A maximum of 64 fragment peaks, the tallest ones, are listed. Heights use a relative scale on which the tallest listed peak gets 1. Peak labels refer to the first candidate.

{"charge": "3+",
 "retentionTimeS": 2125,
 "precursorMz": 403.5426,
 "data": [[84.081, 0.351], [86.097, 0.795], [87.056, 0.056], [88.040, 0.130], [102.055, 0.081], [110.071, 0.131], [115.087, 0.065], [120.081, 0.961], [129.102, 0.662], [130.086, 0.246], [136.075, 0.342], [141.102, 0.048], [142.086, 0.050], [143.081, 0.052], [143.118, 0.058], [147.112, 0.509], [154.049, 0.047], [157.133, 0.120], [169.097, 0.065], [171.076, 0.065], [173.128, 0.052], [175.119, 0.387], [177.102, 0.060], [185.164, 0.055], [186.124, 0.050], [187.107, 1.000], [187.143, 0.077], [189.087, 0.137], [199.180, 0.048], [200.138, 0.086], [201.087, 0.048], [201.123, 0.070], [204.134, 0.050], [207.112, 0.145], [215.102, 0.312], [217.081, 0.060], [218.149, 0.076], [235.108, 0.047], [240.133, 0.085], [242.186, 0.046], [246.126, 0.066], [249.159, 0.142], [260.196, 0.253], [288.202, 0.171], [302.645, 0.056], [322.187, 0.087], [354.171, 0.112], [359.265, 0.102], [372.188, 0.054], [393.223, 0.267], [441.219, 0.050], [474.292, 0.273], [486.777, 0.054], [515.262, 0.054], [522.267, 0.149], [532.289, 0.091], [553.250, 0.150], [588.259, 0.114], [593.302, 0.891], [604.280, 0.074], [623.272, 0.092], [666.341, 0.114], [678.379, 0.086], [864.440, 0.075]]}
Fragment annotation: y_1 = 147.112, y_2 = 260.196, y_3 = 359.265, y_4 = 474.292, y_6 = 678.379, y_8 = 864.440, b_2 = 217.081, b_6 = 588.259, y_1-H2O = 129.102, y_1-NH3 = 130.086, y_2-H2O = 242.186, a_2 = 189.087, int KGEG = 372.188, immonium K-NH3 = 84.081, immonium L/I = 86.097, immonium D = 88.040, immonium E = 102.055, immonium F = 120.081
Suggested sequence: SEKGEGFDVLK (prob. 0.99)
Calculated mass: 1207.6085 Da; Protein's organism: Nasonia vitripennis

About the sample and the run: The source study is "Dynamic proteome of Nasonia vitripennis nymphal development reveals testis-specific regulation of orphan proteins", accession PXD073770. Organism of origin: Nasonia vitripennis. Enzyme: trypsin. The measurements were made on Q Exactive HF.